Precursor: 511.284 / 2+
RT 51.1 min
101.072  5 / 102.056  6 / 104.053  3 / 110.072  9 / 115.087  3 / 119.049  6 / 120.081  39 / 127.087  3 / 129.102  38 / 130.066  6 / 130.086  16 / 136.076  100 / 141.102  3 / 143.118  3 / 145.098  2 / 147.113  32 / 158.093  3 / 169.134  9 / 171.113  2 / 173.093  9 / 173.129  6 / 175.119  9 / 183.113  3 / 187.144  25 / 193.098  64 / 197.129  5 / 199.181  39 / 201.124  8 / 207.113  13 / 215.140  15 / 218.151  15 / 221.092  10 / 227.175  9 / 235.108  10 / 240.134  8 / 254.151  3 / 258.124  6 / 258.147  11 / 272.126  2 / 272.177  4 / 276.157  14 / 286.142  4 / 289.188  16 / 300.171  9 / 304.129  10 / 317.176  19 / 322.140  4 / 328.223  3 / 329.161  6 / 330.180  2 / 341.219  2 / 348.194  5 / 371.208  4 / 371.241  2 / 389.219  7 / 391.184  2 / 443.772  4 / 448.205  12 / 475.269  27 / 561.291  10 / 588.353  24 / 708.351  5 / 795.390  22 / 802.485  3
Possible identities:
  ILSFLGDEK - 99%
Modifications: none
Calculated mass: 1020.5492 Da
Backbone bonds with an ion: 7 of 8
From protein: Signal recognition particle protein (ffh, A0AA87NNP4)
Observed mass: 1020.553 Da
Marked peaks: {"imm(F)": 120.081, "a2": 199.181, "y1-H2O": 129.102, "y1": 147.113, "y7": 795.390, "y1-NH3": 130.086, "y2": 276.157, "y4": 448.205, "y2-H2O": 258.147, "y5": 561.291, "b2": 227.175, "imm(E)": 102.056, "y6": 708.351, "internal-LSF": 348.194, "internal-LGD": 286.142, "internal-LSF-H2O": 330.180, "y3": 391.184}
Looks chimeric with: GYTIIWAAK, charge 2, m/z 511.79; its peaks: y2 218.151, b2 221.092, y3 289.188, b3 322.140, y4 475.269, y5 588.353, y7 802.485

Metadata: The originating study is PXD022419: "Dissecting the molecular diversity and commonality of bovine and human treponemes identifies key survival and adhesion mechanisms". enzyme=trypsin. Instrument of acquisition: Q Exactive.